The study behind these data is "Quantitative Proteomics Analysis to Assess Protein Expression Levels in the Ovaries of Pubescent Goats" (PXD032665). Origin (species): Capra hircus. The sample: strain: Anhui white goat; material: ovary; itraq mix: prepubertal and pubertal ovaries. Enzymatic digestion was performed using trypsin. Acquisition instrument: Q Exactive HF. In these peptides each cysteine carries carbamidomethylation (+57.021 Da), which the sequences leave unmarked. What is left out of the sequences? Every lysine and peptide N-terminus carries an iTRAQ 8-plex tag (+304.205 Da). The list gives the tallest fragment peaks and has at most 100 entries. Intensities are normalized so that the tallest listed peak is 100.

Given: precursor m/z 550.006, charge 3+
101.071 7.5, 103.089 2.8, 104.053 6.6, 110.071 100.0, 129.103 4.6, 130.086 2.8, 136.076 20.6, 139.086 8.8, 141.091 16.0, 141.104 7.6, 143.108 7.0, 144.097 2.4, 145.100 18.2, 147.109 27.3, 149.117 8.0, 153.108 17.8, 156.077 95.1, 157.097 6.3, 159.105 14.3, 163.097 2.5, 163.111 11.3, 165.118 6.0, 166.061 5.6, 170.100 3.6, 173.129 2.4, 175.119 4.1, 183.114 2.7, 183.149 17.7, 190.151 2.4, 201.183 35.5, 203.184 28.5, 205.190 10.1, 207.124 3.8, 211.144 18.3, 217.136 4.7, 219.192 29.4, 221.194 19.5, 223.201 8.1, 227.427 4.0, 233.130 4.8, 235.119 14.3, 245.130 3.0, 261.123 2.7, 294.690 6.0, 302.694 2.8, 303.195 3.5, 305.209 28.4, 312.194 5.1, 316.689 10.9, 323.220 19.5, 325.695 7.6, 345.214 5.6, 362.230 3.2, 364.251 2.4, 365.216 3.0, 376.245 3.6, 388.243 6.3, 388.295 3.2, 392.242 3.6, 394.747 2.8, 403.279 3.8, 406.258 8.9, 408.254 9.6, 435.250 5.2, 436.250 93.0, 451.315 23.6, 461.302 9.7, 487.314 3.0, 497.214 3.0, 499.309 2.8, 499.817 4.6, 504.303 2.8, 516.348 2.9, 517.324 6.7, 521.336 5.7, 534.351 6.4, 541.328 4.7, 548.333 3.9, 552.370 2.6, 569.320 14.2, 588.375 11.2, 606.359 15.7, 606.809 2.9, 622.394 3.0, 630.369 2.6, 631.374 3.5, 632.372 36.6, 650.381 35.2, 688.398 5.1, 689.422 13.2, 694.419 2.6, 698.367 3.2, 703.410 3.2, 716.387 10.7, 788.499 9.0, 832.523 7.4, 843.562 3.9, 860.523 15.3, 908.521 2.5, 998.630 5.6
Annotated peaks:
| m/z | ion |
|---|---|
| 156.077 | y1 +H |
| 588.375 | y2 +K |
| 294.690 | y2²⁺ |
| 689.422 | y3 +T |
| 345.214 | y3²⁺ |
| 788.499 | y4 +V |
| 394.747 | y4²⁺ |
| 998.630 | y6 +PL |
| 499.817 | y6²⁺ |
| 436.250 | b1 +M |
| 650.381 | b3 +IT |
| 860.523 | b5 +PL |
| 541.328 | y7-H2O²⁺ |
| 632.372 | b3-H2O |
| 408.254 | a1 |
| 521.336 | a2 |
| 622.394 | a3 |
| 832.523 | a5 |
| 183.149 | internal-PL-CO |
| 211.144 | internal-PL |
| 534.351 | internal-TK |
| 843.562 | internal-PLVTK |
| 104.053 | imm M |
| 110.071 | imm H |
| 305.209 | whole tag |
Plausible peptides:
- MITPLVTKH (99%)
Modifications: only the fixed ones
Molecular formula: C61[13C]14H130N18[15N]2O18S
Monoisotopic mass: 1647.0003 Da
Share of listed intensity explained: 48%
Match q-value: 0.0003